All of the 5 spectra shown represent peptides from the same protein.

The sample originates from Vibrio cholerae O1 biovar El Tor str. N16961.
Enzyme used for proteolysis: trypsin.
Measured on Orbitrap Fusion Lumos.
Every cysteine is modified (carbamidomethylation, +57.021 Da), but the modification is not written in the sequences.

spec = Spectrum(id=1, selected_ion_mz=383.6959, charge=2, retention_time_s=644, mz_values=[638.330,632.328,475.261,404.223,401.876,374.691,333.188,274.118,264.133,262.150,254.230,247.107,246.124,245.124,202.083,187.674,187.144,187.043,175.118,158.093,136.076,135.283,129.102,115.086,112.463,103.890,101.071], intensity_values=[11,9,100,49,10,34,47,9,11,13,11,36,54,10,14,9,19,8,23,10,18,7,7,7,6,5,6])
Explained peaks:
175.118: y_1 +R
262.150: y_2 +S
333.188: y_3 +A
404.223: y_4 +A
475.261: y_5 +A
638.330: y_6 +Y
158.093: y_1-NH3
245.124: y_2-NH3
274.118: b_2-H2O
101.071: a_1
264.133: a_2
374.691: precursor-H2O 2+
136.076: imm. Y
Top candidate: QYAAASR
Probability: 0.99
Also possible: none in contention

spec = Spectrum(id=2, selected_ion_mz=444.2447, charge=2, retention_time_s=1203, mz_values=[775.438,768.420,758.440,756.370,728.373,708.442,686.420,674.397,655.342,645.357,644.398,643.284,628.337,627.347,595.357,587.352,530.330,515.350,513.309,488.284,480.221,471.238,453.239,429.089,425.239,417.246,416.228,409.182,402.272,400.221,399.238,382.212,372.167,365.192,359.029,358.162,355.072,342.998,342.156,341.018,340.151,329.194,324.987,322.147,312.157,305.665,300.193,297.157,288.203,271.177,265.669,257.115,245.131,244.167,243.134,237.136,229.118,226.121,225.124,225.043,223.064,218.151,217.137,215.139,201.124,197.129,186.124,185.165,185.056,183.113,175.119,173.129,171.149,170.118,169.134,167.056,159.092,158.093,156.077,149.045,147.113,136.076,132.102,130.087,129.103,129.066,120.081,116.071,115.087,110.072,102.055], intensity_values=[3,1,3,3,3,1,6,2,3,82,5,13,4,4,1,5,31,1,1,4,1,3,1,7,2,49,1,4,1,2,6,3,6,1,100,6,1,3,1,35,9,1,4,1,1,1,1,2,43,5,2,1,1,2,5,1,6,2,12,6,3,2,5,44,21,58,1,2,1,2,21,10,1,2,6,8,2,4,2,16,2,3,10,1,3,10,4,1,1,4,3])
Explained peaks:
175.119: y_1 +R
288.203: y_2 +L
417.246: y_3 +E
530.330: y_4 +L
265.669: y_4 2+
645.357: y_5 +D
758.440: y_6 +I
243.134: b_2 +EI
358.162: b_3 +D
158.093: y_1-NH3
271.177: y_2-NH3
399.238: y_3-H2O
400.221: y_3-NH3
627.347: y_5-H2O
225.124: b_2-H2O
340.151: b_3-H2O
453.239: b_4-H2O
102.055: a_1
215.139: a_2
201.124: int ID-CO
229.118: int ID
Top candidate: EIDLELR
Probability: 0.99
Also possible: none in contention

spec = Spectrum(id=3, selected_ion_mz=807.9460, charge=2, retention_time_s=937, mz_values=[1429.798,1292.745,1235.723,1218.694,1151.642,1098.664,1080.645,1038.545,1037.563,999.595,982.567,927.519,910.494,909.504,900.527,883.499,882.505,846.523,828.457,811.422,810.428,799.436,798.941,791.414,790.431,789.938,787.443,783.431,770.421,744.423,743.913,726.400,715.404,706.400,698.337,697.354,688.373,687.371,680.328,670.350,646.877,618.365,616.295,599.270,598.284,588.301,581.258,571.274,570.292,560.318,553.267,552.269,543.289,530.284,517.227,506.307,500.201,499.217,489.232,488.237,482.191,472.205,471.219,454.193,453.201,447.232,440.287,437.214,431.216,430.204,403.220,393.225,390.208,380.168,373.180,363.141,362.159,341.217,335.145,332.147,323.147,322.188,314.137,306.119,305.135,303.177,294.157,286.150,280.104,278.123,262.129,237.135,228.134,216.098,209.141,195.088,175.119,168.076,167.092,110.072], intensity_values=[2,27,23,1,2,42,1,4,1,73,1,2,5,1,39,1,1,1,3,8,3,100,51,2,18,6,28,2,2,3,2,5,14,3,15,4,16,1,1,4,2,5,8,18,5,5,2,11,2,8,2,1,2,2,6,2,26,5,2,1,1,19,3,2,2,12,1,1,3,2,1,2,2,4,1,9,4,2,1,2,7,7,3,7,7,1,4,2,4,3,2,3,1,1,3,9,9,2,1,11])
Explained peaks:
175.119: y_1 +R
303.177: y_2 +Q
390.208: y_3 +S
447.232: y_4 +G
560.318: y_5 +I
688.373: y_6 +Q
787.443: y_7 +V
900.527: y_8 +I
999.595: y_9 +V
1098.664: y_10 +V
1235.723: y_11 +H
618.365: y_11 2+
1292.745: y_12 +G
646.877: y_12 2+
1429.798: y_13 +H
715.404: y_13 2+
743.913: y_14 2+ +G
323.147: b_3 +QGH
380.168: b_4 +G
517.227: b_5 +H
616.295: b_6 +V
927.519: b_9 +VIV
286.150: y_2-NH3
373.180: y_3-NH3
430.204: y_4-NH3
543.289: y_5-NH3
770.421: y_7-NH3
883.499: y_8-NH3
982.567: y_9-NH3
1080.645: y_10-H2O
1218.694: y_11-NH3
706.400: y_13-H2O 2+
168.076: b_2-H2O
305.135: b_3-H2O
306.119: b_3-NH3
362.159: b_4-H2O
363.141: b_4-NH3
499.217: b_5-H2O
500.201: b_5-NH3
598.284: b_6-H2O
599.270: b_6-NH3
697.354: b_7-H2O
698.337: b_7-NH3
811.422: b_8-NH3
909.504: b_9-H2O
910.494: b_9-NH3
1037.563: b_10-H2O
1038.545: b_10-NH3
1151.642: b_11-NH3
489.232: a_5
588.301: a_6
798.941: precursor-H2O 2+
799.436: precursor-NH3 2+
167.092: int GH-CO
195.088: int GH
209.141: int HV-CO
216.098: int SQ
228.134: int VQ
237.135: int HV
294.157: int GHV
332.147: int HGH
341.217: int IVQ
393.225: int GHVV
431.216: int HGHV
440.287: int VIVQ
110.072: imm. H
Top candidate: QGHGHVVIVQIGSQR
Probability: 0.99
Also possible: none in contention

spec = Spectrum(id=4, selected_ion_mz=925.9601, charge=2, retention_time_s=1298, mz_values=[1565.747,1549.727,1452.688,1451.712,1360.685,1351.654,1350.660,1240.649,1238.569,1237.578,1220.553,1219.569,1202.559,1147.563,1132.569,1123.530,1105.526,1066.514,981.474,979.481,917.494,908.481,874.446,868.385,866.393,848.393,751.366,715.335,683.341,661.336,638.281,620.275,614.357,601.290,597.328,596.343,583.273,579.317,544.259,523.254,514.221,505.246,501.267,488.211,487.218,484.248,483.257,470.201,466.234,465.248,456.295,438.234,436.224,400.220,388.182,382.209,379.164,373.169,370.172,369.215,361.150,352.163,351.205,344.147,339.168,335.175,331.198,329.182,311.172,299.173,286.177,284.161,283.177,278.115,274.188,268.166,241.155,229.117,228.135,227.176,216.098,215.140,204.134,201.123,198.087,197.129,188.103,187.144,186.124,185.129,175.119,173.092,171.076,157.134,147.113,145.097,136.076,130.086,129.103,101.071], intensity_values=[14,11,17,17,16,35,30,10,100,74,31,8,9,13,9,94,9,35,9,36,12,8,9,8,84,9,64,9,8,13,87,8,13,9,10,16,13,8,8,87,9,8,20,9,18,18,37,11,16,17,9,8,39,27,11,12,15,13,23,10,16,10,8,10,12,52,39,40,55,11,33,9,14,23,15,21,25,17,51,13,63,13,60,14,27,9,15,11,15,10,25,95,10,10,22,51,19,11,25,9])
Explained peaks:
147.113: y_1 +K
204.134: y_2 +G
335.175: y_3 +M
436.224: y_4 +T
523.254: y_5 +S
638.281: y_6 +D
751.366: y_7 +I
866.393: y_8 +D
979.481: y_9 +I
1066.514: y_10 +S
1123.530: y_11 +G
1237.578: y_12 +N
1350.660: y_13 +L
1451.712: y_14 +T
1565.747: y_15 +N
173.092: b_2 +TA
286.177: b_3 +I
400.220: b_4 +N
501.267: b_5 +T
614.357: b_6 +L
129.103: y_1-H2O
130.086: y_1-NH3
186.124: y_2-H2O
505.246: y_5-H2O
620.275: y_6-H2O
1105.526: y_11-H2O
1219.569: y_12-H2O
1220.553: y_12-NH3
268.166: b_3-H2O
382.209: b_4-H2O
483.257: b_5-H2O
596.343: b_6-H2O
597.328: b_6-NH3
145.097: a_2
157.134: int AI-CO
185.129: int AI
187.144: int TL-CO
188.103: int NT-CO
197.129: int TL-H2O
198.087: int NT-H2O
201.123: int SI
215.140: int TL
216.098: int NT
228.135: int IN
229.117: int ID
299.173: int AIN
311.172: int INT-H2O
329.182: int INT
344.147: int DID
373.169: int GSID
1351.654: y_13 isotope
Top candidate: TAINTLNGSIDIDSTMGK
Probability: 0.99
Also possible: none in contention
Probable co-eluting peptide: YNTLGGVCLNVGCIPSK/2 at m/z 926.46, with b_2 278.115, y_3 331.198, b_3 379.164, y_6 661.336, y_8 874.446, y_10 1147.563

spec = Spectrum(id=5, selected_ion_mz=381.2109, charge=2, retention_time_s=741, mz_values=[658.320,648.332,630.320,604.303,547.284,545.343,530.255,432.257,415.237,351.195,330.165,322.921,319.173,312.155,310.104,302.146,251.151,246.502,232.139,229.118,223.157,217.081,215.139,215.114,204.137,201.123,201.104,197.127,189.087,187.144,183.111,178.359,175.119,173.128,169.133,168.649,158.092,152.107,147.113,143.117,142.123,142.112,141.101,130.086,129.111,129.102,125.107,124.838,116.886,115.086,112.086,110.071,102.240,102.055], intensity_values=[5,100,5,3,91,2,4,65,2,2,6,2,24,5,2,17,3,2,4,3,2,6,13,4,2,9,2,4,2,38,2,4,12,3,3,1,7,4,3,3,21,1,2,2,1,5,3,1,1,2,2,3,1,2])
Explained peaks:
175.119: y_1 +R
232.139: y_2 +G
319.173: y_3 +S
432.257: y_4 +I
547.284: y_5 +D
648.332: y_6 +T
215.139: b_2 +IT
330.165: b_3 +D
158.092: y_1-NH3
215.114: y_2-NH3
302.146: y_3-NH3
530.255: y_5-NH3
630.320: y_6-H2O
197.127: b_2-H2O
312.155: b_3-H2O
187.144: a_2
173.128: int IS-CO
183.111: int IS-H2O
189.087: int TD-CO
201.123: int IS
217.081: int TD
229.118: int DI
112.086: imm. R-NH3
Top candidate: ITDISGR
Probability: 0.99
Also possible: none in contention

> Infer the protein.
Chemotaxis protein CheA (VC_2063, Q9KQD7).

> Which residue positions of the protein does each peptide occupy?
EIDLELR (481-487), ITDISGR (599-605), TAINTLNGSIDIDSTMGK (614-631), QGHGHVVIVQIGSQR (712-726), QYAAASR (778-784).

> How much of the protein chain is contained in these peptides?
54 of 785 residues (7%).